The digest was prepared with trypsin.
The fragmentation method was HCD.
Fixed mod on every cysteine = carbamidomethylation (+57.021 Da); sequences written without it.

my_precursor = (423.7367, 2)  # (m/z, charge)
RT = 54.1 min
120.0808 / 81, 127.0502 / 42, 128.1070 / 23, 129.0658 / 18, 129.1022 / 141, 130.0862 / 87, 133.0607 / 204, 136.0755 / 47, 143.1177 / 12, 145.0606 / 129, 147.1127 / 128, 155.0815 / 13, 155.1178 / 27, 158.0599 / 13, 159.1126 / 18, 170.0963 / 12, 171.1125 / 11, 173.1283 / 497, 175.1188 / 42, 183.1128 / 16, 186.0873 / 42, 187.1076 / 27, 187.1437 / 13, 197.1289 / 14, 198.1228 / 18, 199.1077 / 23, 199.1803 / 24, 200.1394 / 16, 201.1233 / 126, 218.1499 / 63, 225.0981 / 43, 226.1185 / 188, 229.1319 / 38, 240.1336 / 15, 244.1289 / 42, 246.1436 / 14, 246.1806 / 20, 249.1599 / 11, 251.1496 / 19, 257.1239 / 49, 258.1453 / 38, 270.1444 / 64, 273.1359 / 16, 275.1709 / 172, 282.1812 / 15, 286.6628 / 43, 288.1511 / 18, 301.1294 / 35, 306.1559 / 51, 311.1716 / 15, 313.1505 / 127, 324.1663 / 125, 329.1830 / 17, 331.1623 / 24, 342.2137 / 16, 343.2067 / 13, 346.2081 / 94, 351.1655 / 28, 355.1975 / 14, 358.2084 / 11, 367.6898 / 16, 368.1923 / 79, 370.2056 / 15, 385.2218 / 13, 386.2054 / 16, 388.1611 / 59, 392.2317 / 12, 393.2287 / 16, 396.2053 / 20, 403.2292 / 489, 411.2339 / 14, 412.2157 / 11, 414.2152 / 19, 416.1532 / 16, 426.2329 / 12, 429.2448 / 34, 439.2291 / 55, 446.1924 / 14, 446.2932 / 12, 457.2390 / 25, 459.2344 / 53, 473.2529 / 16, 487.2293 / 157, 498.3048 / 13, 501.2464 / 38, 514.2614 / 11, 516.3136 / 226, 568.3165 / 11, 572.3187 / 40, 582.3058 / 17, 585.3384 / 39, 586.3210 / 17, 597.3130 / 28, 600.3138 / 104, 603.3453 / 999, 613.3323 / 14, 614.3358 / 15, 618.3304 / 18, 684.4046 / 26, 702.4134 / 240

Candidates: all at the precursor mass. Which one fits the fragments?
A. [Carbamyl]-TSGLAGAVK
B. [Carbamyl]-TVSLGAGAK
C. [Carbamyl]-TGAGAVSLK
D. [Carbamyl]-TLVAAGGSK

(B)

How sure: secure, 99%
Marked peaks: 129.0658 [internal GA], 129.1022 [y1-H2O], 130.0862 [y1-NH3], 143.1177 [internal LG-CO], 145.0606 [b1], 147.1127 [y1], 159.1126 [internal VS-CO], 171.1125 [internal LG], 186.0873 [internal GAG], 187.1076 [internal VS], 200.1394 [y2-H2O], 201.1233 [y2-NH3], 218.1499 [y2], 226.1185 [b2-H2O], 244.1289 [b2], 257.1239 [internal GAGA], 258.1453 [y3-NH3], 275.1709 [y3], 313.1505 [b3-H2O], 329.1830 [y4-NH3], 331.1623 [b3], 346.2081 [y4], 386.2054 [y5-NH3], 403.2292 [y5], 426.2329 [b4-H2O], 516.3136 [y6], 585.3384 [y7-H2O], 586.3210 [y7-NH3], 603.3453 [y7], 684.4046 [y8-H2O], 702.4134 [y8]